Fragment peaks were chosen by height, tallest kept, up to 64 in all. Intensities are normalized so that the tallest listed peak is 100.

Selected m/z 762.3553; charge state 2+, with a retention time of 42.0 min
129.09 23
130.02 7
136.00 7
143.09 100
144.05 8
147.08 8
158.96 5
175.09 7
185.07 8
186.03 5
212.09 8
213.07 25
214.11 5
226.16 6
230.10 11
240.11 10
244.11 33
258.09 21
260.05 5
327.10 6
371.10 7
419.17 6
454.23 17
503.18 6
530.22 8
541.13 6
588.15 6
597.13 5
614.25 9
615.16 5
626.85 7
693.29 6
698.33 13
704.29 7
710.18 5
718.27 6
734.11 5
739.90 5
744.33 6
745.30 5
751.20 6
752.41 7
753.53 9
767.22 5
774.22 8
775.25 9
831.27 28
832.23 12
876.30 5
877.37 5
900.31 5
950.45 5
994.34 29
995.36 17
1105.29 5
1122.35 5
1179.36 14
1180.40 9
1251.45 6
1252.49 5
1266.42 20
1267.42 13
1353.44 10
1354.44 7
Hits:
  [Carbamidomethyl]-LSSGQYGC[Carbamidomethyl]C[Carbamidomethyl]PLPK [fair]
Observed mass: 1522.696 Da
Marked peaks: 143.09 [a1], 244.11 [y2], 994.34 [y8], 831.27 [y7], 129.09 [y1-H2O], 258.09 [b2], 1266.42 [y11], 995.36 [y8 iso1], 454.23 [y4], 1179.36 [y10], 1267.42 [y11 iso1], 832.23 [y7 iso1], 230.10 [a2], 1353.44 [y12], 240.11 [b2-H2O], 614.25 [y5], 1180.40 [y10 iso1], 753.53 [parent-H2O²⁺], 147.08 [y1], 774.22 [y6], 530.22 [b5], 1354.44 [y12 iso1], 136.00 [immonium Y], 327.10 [b3-H2O], 226.16 [y2-H2O], 693.29 [b6], 1105.29 [y9-NH3], 1122.35 [y9], 597.13 [y5-NH3]

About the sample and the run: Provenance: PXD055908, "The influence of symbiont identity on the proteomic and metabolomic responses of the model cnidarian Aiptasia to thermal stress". Material from Exaiptasia diaphana was analysed. Sample conditions: material: host tissue fraction (symbionts removed). The digestion used trypsin. How were the spectra acquired? On Orbitrap Fusion Lumos, using HCD. Fragment masses are of low resolution, good to about 0.5 m/z.